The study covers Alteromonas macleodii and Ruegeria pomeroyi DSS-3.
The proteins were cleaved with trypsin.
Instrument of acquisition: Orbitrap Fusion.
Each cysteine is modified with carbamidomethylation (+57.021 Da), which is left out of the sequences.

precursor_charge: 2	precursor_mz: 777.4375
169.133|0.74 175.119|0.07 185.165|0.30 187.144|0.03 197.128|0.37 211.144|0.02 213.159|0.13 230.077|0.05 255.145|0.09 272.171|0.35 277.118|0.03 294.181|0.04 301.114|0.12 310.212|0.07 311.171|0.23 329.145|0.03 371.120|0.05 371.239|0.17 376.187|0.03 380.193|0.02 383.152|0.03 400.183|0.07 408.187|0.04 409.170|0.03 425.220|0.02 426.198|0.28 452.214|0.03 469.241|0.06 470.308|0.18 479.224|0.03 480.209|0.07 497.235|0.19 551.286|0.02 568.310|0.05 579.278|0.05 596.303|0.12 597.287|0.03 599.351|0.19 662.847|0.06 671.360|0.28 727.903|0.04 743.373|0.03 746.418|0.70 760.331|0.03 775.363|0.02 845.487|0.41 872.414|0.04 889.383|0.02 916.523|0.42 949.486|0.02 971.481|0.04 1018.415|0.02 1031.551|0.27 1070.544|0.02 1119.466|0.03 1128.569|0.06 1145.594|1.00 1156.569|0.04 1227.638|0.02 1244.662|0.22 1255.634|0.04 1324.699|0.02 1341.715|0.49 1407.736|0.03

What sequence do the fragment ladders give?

The precursor at m/z 777.4375, charge 2+, has a neutral mass of 1552.860 Da.

Here is the y series, read from the C-terminus and starting from water plus a proton (19.018):
y1 175.119: +156.101 = R
y2 272.171: +97.052 = P
y3 371.239: +99.068 = V
y4 470.308: +99.069 = V
y5 599.351: +129.043 = E
y6 746.418: +147.067 = F
y7 845.487: +99.069 = V
y8 916.523: +71.036 = A
y9 1031.551: +115.028 = D
y10 1145.594: +114.043 = N
y11 1244.662: +99.068 = V
y12 1341.715: +97.053 = P
Difference between MH+ and the last y ion: 212.15 = a gap (could be L/I + V, in either order)

For the b series, read from the N-terminus and start from a proton (1.007):
b2 213.159: +212.152 = a gap (could be L/I + V, in either order)
b3 310.212: +97.053 = P

Partial sequence: (212.152 Da)PVNDAVFEVVPR.

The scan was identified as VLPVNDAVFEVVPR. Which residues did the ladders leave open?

212.152 = VL (calculated 212.152)
The peptide's calculated mass is 1552.861 Da.

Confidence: 0.99
Annotated peaks: int. PV-CO = 169.133, y1 = 175.119, a2 = 185.165, int. PV = 197.128, int. LP = 211.144, b2 = 213.159, int. ND = 230.077, y2-NH3 = 255.145, y2 = 272.171, int. FE = 277.118, int. NDA = 301.114, b3 = 310.212, int. PVN = 311.171, int. VND = 329.145, y3 = 371.239, int. VFE = 376.187, int. VNDA = 400.183, int. PVND = 426.198, y4 = 470.308, int. PVNDA = 497.235, int. PVNDAV = 596.303, y5 = 599.351, y12-NH3++ = 662.847, y12++ = 671.360, y13++ = 727.903, y6 = 746.418, y7 = 845.487, y8 = 916.523, y9 = 1031.551, y10-NH3 = 1128.569, y10 = 1145.594, y11-NH3 = 1227.638, y11 = 1244.662, y12-NH3 = 1324.699, y12 = 1341.715